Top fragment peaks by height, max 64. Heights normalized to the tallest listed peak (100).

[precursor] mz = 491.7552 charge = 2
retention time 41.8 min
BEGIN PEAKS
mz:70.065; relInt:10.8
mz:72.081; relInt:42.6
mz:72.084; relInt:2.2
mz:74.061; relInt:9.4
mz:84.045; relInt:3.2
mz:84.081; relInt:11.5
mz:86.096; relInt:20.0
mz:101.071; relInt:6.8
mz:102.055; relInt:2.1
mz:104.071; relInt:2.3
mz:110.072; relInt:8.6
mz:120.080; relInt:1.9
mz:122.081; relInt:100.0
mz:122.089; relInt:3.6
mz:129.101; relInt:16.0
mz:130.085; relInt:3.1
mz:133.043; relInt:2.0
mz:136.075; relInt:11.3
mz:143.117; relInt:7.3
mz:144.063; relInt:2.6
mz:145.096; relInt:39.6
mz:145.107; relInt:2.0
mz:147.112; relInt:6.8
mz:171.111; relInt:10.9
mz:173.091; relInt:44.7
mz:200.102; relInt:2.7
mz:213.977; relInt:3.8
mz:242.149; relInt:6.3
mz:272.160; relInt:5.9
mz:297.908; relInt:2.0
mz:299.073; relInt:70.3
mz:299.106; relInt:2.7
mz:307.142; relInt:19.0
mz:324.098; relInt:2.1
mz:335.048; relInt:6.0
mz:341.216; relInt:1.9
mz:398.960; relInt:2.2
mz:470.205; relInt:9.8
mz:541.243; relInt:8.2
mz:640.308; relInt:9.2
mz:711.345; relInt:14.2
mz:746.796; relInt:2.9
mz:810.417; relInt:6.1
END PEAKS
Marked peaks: 147.112 y1 +K, 307.142 y2 +C[Carbamidomethyl], 470.205 y3 +Y, 541.243 y4 +A, 640.308 y5 +V, 711.345 y6 +A, 810.417 y7 +V, 173.091 b2 +TA, 272.160 b3 +V, 129.101 y1-H2O, 130.085 y1-NH3, 74.061 a1, 145.096 a2, 143.117 internal AV-CO, 171.111 internal AV, 242.149 internal AVA, 324.098 internal YC[Carbamidomethyl], 341.216 internal AVAV, 72.081 imm. V, 84.081 imm. K-NH3, 133.043 imm. C(cam), 136.075 imm. Y
Proposed sequence: TAVAVAYC[Carbamidomethyl]K
Probability correct: 99%
Not ruled out: n/a
PTMs: carbamidomethylation on C8
Formula: C43H71N11O13S
Monoisotopic mass: 981.4954 Da
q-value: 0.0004

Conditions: Sample details: organism: marine phytoplankton community (marine metagenome); material: seawater particulate biomass on GFF filter; setting: coastal Antarctic surface ocean, shipboard incubation; treatment: iron. The peptides come from proteins digested with trypsin. Run on Orbitrap Fusion.